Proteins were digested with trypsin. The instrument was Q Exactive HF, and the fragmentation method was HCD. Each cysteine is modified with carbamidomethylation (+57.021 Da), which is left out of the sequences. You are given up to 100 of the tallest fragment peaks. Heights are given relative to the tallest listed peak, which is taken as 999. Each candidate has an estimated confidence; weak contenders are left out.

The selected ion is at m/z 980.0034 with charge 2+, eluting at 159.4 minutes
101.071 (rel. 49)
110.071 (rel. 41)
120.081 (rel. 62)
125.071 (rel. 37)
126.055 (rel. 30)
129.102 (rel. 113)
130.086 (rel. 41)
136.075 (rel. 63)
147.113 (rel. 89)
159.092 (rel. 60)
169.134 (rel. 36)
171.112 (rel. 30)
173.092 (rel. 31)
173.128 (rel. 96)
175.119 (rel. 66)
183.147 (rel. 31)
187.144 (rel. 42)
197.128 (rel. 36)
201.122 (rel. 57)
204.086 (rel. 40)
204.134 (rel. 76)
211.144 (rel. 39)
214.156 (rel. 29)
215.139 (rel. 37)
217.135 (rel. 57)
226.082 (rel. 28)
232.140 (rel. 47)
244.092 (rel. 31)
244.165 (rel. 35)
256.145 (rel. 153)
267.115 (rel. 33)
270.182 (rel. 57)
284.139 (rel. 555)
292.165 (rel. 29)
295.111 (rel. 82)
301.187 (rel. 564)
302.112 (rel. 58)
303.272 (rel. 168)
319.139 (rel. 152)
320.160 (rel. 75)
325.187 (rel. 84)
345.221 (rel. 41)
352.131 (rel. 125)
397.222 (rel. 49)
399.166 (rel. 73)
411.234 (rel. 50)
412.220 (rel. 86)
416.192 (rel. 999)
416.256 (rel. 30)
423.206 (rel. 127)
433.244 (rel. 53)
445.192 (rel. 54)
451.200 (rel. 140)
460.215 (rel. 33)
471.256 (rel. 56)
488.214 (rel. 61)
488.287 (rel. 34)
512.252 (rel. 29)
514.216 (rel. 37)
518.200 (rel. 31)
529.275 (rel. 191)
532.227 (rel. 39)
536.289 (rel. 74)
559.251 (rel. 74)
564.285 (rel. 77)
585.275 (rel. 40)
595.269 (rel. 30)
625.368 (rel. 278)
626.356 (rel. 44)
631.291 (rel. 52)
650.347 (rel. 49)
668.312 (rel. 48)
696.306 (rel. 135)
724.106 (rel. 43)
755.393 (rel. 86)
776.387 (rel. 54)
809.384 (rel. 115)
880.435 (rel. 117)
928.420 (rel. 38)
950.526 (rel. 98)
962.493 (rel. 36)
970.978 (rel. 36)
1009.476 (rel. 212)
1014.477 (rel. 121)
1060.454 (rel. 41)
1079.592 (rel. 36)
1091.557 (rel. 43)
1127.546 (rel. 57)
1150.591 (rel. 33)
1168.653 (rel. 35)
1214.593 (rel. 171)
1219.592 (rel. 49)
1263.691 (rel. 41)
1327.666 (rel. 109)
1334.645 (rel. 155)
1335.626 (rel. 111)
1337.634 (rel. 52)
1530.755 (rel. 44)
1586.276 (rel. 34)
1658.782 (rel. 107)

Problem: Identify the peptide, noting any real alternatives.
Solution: [+42.0106]-SNPFAHLAEPLDPVQPGK
P(correct): 0.99

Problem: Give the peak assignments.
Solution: 101.07: Q immonium, 110.07: H immonium, 120.08: F immonium, 129.10: y1-H2O+, 130.09: y1-NH3+, 147.11: y1+, 204.13: y2+, 226.08: b2-H2O+, 244.09: b2+, 301.19: y3+, 325.19: internal PVQ, 411.23: y4-H2O+, 412.22: y4-NH3+, 460.22: a4+, 488.21: b4+, 559.25: b5+, 625.37: y6+, 650.35: internal PLDPVQ, 668.31: a6+, 696.31: b6+, 809.38: b7+, 880.44: b8+, 950.53: y9+, 970.98: p-H2O++, 1009.48: b9+, 1079.59: y10+, 1150.59: y11+, 1219.59: b11+, 1263.69: y12+, 1334.65: b12+, 1530.76: b14+

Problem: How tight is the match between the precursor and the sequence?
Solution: The expected m/z is 980.0022, making the error +1.3 ppm.

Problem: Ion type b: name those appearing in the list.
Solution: b2, b4, b5, b6, b7, b8, b9, b11, b12 and b14.